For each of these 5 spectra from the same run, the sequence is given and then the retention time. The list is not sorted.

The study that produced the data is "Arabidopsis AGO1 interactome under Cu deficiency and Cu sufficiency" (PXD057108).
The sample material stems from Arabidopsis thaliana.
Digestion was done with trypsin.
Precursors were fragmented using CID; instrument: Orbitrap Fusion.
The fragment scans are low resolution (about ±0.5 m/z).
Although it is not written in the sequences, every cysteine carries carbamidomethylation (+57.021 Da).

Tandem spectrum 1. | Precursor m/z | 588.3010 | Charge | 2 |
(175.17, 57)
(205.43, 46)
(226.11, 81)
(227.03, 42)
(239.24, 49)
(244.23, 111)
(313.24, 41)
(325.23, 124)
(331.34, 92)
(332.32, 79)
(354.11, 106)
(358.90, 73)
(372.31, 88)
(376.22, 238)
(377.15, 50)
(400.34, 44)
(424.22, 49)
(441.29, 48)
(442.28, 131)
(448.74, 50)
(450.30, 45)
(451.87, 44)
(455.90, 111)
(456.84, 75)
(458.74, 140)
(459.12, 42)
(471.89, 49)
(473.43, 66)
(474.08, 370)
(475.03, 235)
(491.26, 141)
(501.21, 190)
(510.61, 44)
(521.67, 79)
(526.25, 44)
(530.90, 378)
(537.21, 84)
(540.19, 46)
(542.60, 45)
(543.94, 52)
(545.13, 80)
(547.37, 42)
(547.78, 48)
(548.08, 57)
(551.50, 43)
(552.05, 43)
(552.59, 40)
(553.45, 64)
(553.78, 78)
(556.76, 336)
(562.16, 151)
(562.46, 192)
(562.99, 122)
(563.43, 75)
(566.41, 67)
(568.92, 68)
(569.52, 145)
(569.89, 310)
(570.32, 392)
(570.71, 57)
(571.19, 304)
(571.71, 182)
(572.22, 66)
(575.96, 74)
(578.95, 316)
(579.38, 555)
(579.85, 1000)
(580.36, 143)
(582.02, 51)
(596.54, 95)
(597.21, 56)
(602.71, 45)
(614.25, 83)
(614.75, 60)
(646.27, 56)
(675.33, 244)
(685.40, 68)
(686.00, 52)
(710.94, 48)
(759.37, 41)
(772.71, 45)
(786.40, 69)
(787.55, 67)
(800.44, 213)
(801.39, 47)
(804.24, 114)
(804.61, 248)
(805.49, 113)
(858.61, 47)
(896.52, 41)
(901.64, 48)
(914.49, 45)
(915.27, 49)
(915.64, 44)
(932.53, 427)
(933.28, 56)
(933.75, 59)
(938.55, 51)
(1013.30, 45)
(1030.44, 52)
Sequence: DKQELADTQK (99%)
Explained peaks: 226.11: b2-18 | 244.23: b2 | 354.11: b3-18 | 372.31: b3 | 376.22: y3 | 377.15: y3 M+1 | 491.26: y4 | 501.21: b4 | 530.90: y9^2 | 562.46: y5 | 579.38: precursor-18^2 | 597.21: b5-17 | 614.25: b5 | 675.33: y6 | 685.40: b6 | 786.40: y7-18 | 800.44: b7 | 801.39: b7 M+1 | 804.61: y7 | 805.49: y7 M+1 | 914.49: y8-18 | 932.53: y8
RT: 17.8 min

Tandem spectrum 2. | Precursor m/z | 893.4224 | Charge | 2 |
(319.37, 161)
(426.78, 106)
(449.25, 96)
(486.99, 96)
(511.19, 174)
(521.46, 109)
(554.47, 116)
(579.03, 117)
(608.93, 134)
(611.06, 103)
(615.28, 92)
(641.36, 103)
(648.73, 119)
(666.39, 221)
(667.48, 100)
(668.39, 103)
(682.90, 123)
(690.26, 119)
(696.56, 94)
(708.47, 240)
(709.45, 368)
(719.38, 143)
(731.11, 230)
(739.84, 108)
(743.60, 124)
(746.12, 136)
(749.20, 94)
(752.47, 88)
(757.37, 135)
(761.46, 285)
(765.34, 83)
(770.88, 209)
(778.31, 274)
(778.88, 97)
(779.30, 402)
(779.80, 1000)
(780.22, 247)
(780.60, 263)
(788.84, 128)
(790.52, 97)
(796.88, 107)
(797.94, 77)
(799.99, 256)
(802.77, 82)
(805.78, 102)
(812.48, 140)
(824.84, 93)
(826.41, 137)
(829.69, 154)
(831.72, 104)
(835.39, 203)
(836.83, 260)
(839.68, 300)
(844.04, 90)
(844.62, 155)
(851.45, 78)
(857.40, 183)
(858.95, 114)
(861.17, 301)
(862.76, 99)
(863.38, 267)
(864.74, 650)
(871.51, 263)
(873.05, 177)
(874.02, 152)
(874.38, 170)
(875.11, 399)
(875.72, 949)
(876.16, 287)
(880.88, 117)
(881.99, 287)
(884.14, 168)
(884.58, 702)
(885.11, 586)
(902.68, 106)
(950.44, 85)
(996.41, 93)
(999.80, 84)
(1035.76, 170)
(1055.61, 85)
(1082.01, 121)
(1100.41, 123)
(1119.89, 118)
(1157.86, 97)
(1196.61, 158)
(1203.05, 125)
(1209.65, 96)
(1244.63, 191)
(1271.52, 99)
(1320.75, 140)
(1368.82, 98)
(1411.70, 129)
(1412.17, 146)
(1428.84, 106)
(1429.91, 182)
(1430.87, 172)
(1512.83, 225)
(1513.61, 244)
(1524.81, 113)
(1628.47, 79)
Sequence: VEKGTNGTDSEFYNPK (99%)
Explained peaks: 521.46: y4 | 668.39: y5 or b7-18 | 779.80: y14^2 | 844.04: y15^2 | 884.58: precursor-18^2 | 1100.41: y9 or b11-18 | 1271.52: y11 | 1411.70: y13-18 or b13-17
RT: 28.2 min

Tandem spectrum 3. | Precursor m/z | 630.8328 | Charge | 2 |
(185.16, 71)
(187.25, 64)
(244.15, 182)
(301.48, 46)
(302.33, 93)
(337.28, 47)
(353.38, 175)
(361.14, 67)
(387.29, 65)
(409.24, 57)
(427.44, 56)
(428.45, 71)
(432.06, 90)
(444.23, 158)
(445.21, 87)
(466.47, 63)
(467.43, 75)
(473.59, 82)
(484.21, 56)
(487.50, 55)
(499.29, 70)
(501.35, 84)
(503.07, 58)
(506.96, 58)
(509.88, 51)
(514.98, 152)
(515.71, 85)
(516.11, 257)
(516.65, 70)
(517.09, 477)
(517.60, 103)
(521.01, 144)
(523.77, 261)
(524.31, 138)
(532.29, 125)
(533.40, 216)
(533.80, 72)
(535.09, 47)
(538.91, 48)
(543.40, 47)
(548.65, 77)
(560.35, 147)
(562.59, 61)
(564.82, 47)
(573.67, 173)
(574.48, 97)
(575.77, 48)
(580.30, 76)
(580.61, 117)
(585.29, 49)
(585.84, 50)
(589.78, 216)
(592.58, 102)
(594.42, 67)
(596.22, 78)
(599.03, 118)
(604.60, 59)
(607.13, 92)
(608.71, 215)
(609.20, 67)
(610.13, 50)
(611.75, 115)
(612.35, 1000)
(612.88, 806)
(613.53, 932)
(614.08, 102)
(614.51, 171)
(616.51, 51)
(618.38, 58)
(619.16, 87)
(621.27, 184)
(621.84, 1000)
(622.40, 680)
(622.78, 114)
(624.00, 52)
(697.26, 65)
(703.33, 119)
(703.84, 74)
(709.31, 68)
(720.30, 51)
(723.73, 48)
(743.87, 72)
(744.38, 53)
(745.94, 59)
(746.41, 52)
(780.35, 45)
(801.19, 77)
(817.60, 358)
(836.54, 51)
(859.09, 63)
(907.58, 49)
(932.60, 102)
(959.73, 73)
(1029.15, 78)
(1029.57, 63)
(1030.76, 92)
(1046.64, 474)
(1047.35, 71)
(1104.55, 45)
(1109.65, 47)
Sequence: TLNDNGITKER (99%)
Explained peaks: 187.25: a2 | 444.23: b4 | 523.77: y9^2 | 533.40: y4 | 580.61: y10^2 | 621.84: precursor-18^2 | 703.33: y6 | 817.60: y7 | 932.60: y8 | 1029.57: y9-17 | 1046.64: y9
RT: 23.1 min

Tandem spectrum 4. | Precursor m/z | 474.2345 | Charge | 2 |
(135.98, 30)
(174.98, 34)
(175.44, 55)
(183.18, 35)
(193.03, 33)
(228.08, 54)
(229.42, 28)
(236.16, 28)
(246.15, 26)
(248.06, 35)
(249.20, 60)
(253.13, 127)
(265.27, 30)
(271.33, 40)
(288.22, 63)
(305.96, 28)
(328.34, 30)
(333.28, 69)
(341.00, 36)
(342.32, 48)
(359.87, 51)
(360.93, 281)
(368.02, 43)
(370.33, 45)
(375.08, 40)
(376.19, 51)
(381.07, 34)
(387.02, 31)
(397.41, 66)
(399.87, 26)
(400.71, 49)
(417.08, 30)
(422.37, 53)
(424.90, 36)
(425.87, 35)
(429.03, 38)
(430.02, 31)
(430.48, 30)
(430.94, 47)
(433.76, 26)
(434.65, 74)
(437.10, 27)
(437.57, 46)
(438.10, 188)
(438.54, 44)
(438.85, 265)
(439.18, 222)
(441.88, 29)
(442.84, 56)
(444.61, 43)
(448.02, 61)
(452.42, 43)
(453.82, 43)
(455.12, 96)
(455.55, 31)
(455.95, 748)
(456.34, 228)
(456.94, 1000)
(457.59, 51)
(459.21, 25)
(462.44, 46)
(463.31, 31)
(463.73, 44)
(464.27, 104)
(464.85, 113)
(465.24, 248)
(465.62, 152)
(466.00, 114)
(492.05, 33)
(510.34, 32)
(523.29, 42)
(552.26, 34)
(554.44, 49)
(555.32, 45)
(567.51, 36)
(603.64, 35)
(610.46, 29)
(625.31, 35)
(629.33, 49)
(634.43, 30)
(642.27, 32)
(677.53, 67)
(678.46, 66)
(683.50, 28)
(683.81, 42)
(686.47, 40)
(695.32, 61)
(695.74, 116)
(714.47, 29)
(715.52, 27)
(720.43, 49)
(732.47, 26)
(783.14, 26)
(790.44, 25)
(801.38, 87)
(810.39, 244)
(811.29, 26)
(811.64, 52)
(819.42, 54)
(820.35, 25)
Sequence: HDQGLYSK (99%)
Explained peaks: 253.13: b2 | 438.10: b4 | 465.24: precursor-18^2 | 510.34: y4 | 714.47: b6 | 801.38: b7 | 810.39: y7 | 811.29: y7 M+1
RT: 18.7 min

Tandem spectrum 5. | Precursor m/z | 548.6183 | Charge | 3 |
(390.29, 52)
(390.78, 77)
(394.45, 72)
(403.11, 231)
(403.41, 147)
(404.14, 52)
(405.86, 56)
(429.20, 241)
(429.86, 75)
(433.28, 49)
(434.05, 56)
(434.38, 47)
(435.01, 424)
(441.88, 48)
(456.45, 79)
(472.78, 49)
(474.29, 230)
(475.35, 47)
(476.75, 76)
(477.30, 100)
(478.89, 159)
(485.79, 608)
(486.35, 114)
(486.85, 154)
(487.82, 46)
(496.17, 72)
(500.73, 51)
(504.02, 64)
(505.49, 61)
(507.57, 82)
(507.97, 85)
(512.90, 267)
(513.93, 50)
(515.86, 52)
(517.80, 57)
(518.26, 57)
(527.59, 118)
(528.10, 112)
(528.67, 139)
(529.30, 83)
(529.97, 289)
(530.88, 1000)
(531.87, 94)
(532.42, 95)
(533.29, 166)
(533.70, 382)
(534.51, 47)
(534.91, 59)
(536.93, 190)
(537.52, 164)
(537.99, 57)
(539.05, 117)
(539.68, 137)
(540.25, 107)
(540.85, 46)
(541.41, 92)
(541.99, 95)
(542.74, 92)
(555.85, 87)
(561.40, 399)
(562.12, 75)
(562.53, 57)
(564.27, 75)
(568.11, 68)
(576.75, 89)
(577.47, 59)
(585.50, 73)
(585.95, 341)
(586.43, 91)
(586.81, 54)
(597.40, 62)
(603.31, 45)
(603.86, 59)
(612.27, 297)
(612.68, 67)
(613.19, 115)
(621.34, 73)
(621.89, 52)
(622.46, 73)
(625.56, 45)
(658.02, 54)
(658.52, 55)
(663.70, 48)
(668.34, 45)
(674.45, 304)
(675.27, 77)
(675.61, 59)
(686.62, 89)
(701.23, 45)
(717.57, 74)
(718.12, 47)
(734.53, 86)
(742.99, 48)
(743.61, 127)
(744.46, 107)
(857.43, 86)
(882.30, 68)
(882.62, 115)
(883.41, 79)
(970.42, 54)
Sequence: DRNSPESAIISAIDR (99%)
Explained peaks: 403.41: y3 | 429.20: b8^2 | 474.29: y4 | 475.35: y4 M+1 | 485.79: b9^2 | 561.40: y5 | 585.95: b11^2 | 674.45: y6 | 675.27: y6 M+1 | 857.43: b8
RT: 52.4 min